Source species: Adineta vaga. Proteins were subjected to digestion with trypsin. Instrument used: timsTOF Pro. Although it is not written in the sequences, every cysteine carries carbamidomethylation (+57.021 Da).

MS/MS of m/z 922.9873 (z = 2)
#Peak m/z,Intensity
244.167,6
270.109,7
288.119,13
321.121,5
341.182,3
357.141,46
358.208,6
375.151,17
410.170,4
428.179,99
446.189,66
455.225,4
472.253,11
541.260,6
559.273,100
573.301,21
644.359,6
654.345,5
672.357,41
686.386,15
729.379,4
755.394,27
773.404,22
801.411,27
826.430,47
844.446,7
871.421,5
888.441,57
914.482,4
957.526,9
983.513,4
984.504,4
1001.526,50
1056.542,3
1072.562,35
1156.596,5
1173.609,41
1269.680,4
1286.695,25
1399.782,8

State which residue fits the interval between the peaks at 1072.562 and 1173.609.
They sit 101.047 apart, and that matches threonine (T) (residue mass 101.048).

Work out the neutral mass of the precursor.
The value is 1843.960 Da, the product of (m/z − 1.00728) and 2.

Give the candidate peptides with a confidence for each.
[Acetyl]-SSASAILTALSDLTNNPK
Est. probability: 99%

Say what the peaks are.
y2 244.17
b3-H2O 270.11
b3 288.12
y3-NH3 341.18
b4-H2O 357.14
y3 358.21
b4 375.15
b5-H2O 428.18
b5 446.19
y4-NH3 455.23
y4 472.25
b6-H2O 541.26
b6 559.27
y5 573.30
a7 644.36
b7-H2O 654.35
b7 672.36
y6 686.39
b8-H2O 755.39
b8 773.40
y7 801.41
b9-H2O 826.43
b9 844.45
y8-NH3 871.42
y8 888.44
b10 957.53
y9-H2O 983.51
y9-NH3 984.50
y9 1001.53
y10 1072.56
y11-NH3 1156.60
y11 1173.61
y12-NH3 1269.68
y12 1286.70
y13 1399.78

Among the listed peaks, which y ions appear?
y2, y3, y4, y5, y6, y7, y8, y9, y10, y11, y12 and y13.

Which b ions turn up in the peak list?
b3, b4, b5, b6, b7, b8, b9 and b10.